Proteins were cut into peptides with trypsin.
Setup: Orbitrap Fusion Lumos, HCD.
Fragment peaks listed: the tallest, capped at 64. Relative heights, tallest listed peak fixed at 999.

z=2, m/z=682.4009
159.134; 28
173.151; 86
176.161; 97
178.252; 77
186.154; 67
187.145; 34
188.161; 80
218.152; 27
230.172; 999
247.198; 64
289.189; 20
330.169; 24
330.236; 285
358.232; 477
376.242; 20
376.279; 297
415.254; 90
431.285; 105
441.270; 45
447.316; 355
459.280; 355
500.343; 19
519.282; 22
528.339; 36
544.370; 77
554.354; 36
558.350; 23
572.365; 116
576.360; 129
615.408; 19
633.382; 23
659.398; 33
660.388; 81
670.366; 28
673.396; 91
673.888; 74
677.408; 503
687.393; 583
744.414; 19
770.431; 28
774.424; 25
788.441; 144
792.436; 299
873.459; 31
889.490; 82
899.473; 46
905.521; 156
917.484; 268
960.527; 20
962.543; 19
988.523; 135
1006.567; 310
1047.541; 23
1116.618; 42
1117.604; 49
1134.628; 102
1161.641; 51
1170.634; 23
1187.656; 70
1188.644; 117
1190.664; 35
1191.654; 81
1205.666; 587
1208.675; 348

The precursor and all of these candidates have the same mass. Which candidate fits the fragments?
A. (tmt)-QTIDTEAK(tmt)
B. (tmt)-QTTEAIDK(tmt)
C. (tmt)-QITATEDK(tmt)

Option A. Series b and y, matched ions: 14 for A, 6 for B and 6 for C.

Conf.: 99%
Fragment annotation:
- 230.172: whole tag
- 687.393: b(4)
- 677.408: y(4)
- 358.232: b(1)
- 447.316: y(2)
- 459.280: b(2)
- 1006.567: y(7)
- 792.436: y(5)
- 376.279: y(1)
- 330.236: a(1)
- 917.484: b(6)
- 905.521: y(6)
- 788.441: b(5)
- 988.523: b(7)
- 576.360: y(3)
- 572.365: b(3)
- 431.285: a(2)
- 673.396: parent-H2O 2+
- 889.490: a(6)
- 660.388: y(4)-NH3
- 544.370: a(3)
- 673.888: parent-NH3 2+
- 899.473: b(6)-H2O
- 441.270: b(2)-H2O
- 554.354: b(3)-H2O
- 659.398: y(4)-H2O
- 770.431: b(5)-H2O
- 670.366: b(4)-NH3
- 774.424: y(5)-H2O
- 330.169: internal TID
- 558.350: y(3)-H2O
- 960.527: a(7)